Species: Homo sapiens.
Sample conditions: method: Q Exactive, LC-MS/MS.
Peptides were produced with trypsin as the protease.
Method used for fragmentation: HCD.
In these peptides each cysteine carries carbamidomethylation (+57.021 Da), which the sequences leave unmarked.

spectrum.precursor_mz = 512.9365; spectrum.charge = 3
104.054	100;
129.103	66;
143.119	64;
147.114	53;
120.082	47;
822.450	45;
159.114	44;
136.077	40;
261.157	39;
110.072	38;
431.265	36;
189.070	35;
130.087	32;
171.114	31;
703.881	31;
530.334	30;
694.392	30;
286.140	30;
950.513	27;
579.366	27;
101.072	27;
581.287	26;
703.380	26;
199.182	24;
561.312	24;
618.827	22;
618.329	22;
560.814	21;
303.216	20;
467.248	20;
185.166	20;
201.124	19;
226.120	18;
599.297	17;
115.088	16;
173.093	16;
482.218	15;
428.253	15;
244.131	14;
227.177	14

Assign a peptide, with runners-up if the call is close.
MGLDGLQQDYIRK
How sure: confident, 99%
Other contenders: none

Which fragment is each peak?
101.072 → Imm-Q
104.054 → Imm-M
129.103 → y1-H2O
130.087 → y1-NH3
136.077 → Imm-Y
143.119 → int. GL-CO
147.114 → y1
171.114 → int. GL
189.070 → b2
286.140 → int. GLD
303.216 → y2
467.248 → y7-NH3²⁺
560.814 → y9²⁺
561.312 → y9²⁺ M+1
579.366 → y4
618.329 → y10²⁺
618.827 → y10²⁺ M+1
694.392 → y5
703.380 → y12²⁺
703.881 → y12²⁺ M+1
822.450 → y6
950.513 → y7

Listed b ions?
b2.

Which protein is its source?
Calcium-transporting ATPase type 2C member 1 (ATP2C1, P98194), residues 437 to 449.

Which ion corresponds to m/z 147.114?
m/z 147.114 is due to y1, that is, the last residue (K), charge 1+.

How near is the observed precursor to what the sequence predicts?
m/z (calc) = 512.9328; error = +7.2 ppm.